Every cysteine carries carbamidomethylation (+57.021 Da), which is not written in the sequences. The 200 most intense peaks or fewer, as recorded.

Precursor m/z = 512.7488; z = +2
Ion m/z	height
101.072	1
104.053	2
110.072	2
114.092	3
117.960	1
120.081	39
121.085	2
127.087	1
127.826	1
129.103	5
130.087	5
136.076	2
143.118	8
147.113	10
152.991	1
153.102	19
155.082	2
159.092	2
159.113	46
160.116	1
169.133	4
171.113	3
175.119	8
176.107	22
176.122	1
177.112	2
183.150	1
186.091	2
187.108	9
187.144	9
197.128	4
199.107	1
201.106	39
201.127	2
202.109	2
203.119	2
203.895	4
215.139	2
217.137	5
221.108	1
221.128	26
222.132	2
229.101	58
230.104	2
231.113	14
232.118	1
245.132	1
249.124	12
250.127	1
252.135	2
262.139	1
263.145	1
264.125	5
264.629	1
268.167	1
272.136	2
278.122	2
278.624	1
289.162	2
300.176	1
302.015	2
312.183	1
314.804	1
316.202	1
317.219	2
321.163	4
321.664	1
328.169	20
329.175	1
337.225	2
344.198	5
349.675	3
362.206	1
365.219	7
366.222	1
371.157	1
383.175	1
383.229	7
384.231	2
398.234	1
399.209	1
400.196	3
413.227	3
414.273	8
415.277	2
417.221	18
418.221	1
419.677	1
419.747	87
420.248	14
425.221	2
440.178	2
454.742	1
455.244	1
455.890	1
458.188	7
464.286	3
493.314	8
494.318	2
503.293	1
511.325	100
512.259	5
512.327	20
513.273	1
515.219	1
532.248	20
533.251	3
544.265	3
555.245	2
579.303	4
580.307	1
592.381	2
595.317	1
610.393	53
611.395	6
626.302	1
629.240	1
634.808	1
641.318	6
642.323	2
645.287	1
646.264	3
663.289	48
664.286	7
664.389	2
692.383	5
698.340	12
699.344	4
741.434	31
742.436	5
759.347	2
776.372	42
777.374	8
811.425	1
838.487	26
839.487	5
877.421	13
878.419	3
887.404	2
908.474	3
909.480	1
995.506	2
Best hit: FTIMDQNR (more likely than not, 65%) / FTLMDQNR (less likely, 35%)
The I/L forms fit the peaks equally well.
Neutral mass: 1023.483 Da
Identified fragments for the leading candidate:
Q immonium	101.07
M immonium	104.05
F immonium	120.08
F immonium iso1	121.09
y1	175.12
y1 iso1	176.12
a2	221.13
a2 iso1	222.13
b2-H2O	231.11
b2-H2O iso1	232.12
b2	249.12
b2 iso1	250.13
y2-NH3	272.14
y2	289.16
b3-H2O	344.20
b3	362.21
y3-H2O	399.21
y3-NH3	400.20
y3	417.22
y3 iso1	418.22
y4-NH3	515.22
y4	532.25
y4 iso1	533.25
y5-NH3	646.26
y5	663.29
y5 iso1	664.29
y6-NH3	759.35
y6	776.37
y6 iso1	777.37
y7	877.42
y7 iso1	878.42

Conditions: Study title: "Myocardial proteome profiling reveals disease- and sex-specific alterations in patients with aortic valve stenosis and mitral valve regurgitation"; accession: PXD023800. The origin of the sample is Homo sapiens. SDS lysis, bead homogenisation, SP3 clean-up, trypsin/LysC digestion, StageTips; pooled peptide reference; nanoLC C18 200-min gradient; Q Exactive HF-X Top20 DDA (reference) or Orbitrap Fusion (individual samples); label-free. Recorded for this sample: run type: pooled QC; method: Q Exactive HF-X, label-free data-dependent acquisition, unfractionated. The enzyme used for digestion was trypsin. Method used for fragmentation: HCD.